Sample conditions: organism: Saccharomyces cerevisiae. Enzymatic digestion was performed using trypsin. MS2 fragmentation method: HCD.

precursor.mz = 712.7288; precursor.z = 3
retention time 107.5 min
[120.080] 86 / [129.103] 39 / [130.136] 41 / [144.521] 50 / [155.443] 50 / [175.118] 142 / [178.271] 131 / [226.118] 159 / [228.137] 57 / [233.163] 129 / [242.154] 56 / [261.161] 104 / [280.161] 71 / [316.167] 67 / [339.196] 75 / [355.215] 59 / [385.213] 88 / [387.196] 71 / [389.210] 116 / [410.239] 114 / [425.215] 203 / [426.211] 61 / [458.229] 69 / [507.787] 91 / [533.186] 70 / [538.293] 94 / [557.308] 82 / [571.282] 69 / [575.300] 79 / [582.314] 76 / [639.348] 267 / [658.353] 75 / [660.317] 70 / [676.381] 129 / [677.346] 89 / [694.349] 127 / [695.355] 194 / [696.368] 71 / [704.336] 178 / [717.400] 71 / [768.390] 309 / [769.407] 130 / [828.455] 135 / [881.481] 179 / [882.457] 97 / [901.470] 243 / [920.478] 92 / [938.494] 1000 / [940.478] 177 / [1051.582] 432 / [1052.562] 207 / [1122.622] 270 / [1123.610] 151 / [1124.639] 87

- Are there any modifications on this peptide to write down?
  None.

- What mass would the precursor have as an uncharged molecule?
  A neutral mass of 2135.165 Da follows from (m/z − 1.00728) × 3.

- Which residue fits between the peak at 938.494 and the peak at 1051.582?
  A residue mass of 113.084, that of leucine or isoleucine (L/I), matches the observed gap of 113.088.

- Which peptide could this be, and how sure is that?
  FLQSVTPQLALGLETLYSR (confident)

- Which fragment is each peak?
  938.494 is y8+ | 1051.582 is y9+ | 768.390 is y6+ | 1122.622 is y10+ | 639.348 is y5+ | 901.470 is b8+ | 425.215 is y3+ | 881.481 is y7+ | 226.118 is internal PQ | 175.118 is y1+ | 233.163 is a2+ | 410.239 is internal PQLA | 261.161 is b2+ | 538.293 is y4+ | 920.478 is y8-H2O+ | 120.080 is imm. F | 557.308 is b5-H2O+ | 658.353 is b6-H2O+

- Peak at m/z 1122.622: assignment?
  For m/z 1122.622, the assignment is y10+: the last 10 residues (ALGLETLYSR), charge 1+.

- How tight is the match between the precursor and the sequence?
  Computed m/z 712.7282, giving +0.9 ppm error.

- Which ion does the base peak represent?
  m/z 938.494 is labelled y8+, which refers to the last 8 residues (GLETLYSR), charge 1+.